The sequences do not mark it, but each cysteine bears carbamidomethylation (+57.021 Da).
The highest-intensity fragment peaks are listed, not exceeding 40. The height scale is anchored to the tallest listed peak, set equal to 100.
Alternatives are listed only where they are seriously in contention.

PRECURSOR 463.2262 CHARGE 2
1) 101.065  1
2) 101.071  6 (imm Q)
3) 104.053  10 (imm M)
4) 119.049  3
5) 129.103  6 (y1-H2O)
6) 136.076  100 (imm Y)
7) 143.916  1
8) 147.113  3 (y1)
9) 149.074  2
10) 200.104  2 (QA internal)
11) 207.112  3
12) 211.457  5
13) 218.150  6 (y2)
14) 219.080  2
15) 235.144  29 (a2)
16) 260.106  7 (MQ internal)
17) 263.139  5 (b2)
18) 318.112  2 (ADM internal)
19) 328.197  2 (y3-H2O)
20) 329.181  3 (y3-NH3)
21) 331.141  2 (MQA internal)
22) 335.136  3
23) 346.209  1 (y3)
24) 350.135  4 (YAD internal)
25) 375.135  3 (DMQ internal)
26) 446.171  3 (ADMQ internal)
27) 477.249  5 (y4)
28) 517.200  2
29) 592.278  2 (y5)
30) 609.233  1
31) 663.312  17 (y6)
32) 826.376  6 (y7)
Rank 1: VYADMQAK [0.99]
Chemical formula: C40H64N10O13S; Calculated monoisotopic mass: 924.4375 Da; Mass error: +0.4 ppm; Explained intensity: 91%; Bond coverage: 7 of 7; Protein match: Chaperone protein DnaK (dnaK, Q0K757); Neutral mass: 924.438 Da; Stretches of unproven order: none

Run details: The material is from Cupriavidus necator H16. Recorded for this sample: strain: Re2058/pCB113 (derived from H16); material: promoter pull-down eluate from crude protein extract; medium: mineral salts medium with canola oil and urea; treatment: promoter DNA pull-down. Enzyme used for proteolysis: trypsin. Measurements were performed with Q Exactive HF as the instrument. Fragments with a clear isotope pattern were recalculated as singly charged ions.